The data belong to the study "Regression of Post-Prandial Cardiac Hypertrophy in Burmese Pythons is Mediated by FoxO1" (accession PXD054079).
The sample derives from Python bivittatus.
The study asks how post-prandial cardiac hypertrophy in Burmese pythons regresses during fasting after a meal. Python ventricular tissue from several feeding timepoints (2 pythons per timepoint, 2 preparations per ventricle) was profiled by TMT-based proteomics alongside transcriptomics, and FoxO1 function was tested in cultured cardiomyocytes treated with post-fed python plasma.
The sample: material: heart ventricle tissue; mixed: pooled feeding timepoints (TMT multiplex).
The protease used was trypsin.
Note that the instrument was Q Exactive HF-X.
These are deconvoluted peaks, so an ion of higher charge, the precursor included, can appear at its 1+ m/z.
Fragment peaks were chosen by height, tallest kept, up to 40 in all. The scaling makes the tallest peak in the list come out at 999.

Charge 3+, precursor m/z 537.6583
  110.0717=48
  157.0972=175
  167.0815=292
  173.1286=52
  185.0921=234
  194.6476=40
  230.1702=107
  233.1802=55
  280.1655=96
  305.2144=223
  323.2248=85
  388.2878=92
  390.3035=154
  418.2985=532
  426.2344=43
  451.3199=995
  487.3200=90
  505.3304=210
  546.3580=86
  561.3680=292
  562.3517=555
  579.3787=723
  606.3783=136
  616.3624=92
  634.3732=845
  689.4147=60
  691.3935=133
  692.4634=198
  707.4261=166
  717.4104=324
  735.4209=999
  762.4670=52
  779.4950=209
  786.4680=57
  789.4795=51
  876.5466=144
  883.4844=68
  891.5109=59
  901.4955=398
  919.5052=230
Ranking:
1. (tmtpro)-ISETPSLQK(tmtpro) (confident)
Modified residues: a TMTpro tag on the N-terminus and a TMTpro tag on K9; Chemical formula: C59[13C]14H125N13[15N]4O22; Error: -0.3 ppm; Backbone bonds with an ion: 8 of 8; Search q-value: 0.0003; Protein match: ATP synthase subunit s, mitochondrial (ATP5S, A0A9F3VZ85); Position in protein: 130-138; Species: Python bivittatus; Measured neutral mass: 1609.953 Da; Order taken from the database: none
Peak labels: 157.0972: PS-CO internal, 167.0815: PS-H2O internal, 185.0921: PS internal, 305.2144: cleaved tag, 390.3035: a1+, 418.2985: b1+, 426.2344: PSLQ internal, 451.3199: y1+, 487.3200: b2-H2O+, 505.3304: b2+, 561.3680: y2-H2O+, 562.3517: y2-NH3+, 579.3787: y2+, 606.3783: a3+, 616.3624: b3-H2O+, 634.3732: b3+, 692.4634: y3+, 707.4261: a4+, 717.4104: b4-H2O+, 735.4209: b4+, 762.4670: y4-NH3+, 779.4950: y4+, 876.5466: y5+, 891.5109: a6+, 901.4955: b6-H2O+, 919.5052: b6+